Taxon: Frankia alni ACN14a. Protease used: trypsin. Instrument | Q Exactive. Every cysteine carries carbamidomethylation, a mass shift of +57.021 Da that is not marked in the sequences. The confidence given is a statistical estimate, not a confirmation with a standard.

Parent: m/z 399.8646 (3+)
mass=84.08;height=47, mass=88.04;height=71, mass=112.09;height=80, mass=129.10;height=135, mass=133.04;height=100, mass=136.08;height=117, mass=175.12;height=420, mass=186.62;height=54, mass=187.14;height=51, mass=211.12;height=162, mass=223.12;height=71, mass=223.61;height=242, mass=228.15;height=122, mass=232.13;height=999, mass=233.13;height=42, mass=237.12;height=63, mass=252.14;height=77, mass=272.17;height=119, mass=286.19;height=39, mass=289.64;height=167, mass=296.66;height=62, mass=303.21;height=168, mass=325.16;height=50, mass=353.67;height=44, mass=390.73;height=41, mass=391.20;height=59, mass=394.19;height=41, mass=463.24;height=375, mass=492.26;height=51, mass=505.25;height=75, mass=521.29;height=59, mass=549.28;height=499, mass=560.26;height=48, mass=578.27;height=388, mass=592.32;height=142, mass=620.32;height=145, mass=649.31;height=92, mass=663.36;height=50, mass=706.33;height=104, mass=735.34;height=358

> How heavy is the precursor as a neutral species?
First m/z − 1.00728, then × 3: 1196.572 Da.

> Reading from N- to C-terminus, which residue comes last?
The residue is arginine (R).

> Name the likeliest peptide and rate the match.
ARYTGADCKR 99%

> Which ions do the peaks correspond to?
84.08  immonium K-NH3
88.04  immonium D
112.09  immonium R-NH3
133.04  immonium C(cam)
136.08  immonium Y
175.12  y1
211.12  b2-NH3
223.61  y3-NH3²⁺
228.15  b2
232.13  y3²⁺
286.19  y2-NH3
289.64  y4²⁺
303.21  y2
325.16  y5²⁺
353.67  y6²⁺
391.20  b3
463.24  y3
492.26  b4
549.28  b5
560.26  y4-H2O
578.27  y4
592.32  a6
620.32  b6
649.31  y5
706.33  y6
735.34  b7